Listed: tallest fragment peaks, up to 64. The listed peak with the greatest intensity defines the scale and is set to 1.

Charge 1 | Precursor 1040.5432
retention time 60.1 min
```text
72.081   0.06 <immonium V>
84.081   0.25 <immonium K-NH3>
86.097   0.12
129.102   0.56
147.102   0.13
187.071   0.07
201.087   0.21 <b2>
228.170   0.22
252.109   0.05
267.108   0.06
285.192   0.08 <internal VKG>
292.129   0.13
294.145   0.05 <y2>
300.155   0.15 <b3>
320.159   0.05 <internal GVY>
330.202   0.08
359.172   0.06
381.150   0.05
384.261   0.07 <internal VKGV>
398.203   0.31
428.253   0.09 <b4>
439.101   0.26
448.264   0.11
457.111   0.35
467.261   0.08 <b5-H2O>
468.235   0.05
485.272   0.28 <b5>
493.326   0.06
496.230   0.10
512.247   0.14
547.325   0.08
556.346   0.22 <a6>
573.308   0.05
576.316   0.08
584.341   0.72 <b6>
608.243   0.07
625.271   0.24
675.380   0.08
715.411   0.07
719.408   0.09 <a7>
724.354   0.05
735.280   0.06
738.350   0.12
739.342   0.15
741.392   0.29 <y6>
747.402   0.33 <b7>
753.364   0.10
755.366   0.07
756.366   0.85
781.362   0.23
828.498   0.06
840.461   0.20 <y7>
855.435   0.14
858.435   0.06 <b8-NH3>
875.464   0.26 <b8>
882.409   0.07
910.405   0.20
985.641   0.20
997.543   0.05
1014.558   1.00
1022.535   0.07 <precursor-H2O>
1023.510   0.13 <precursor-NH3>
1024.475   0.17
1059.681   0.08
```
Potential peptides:
1. AEVKGVYQF (prob. 99%)
Modifications: none
Elemental formula: C49H73N11O14
Calculated monoisotopic mass: 1039.5338 Da
Precursor error: +2.0 ppm
Bonds covered: 7 of 8
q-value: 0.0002
Neutral mass: 1039.536 Da
Order not fixed by the main ion series: A1-E2
Likely co-fragmented peptide: GEVPFNHEI (1+), giving 187.071 [b2]; 398.203 [y3]; 512.247 [y4]; 756.366 [y6]; 781.362 [b7]; 855.435 [y7]; 910.405 [b8]

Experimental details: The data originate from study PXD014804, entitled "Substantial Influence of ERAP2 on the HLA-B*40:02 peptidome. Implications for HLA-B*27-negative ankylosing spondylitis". The sample comes from Homo sapiens. The sample: strain: HMy2.C1R transfected with HLA-B*40:02; material: B lymphoblastoid cells; extract: HLA class I-bound peptides (W6/32 immunoaffinity, acid elution). Digestion protocol: none (no protease). Acquired on Q Exactive with HCD.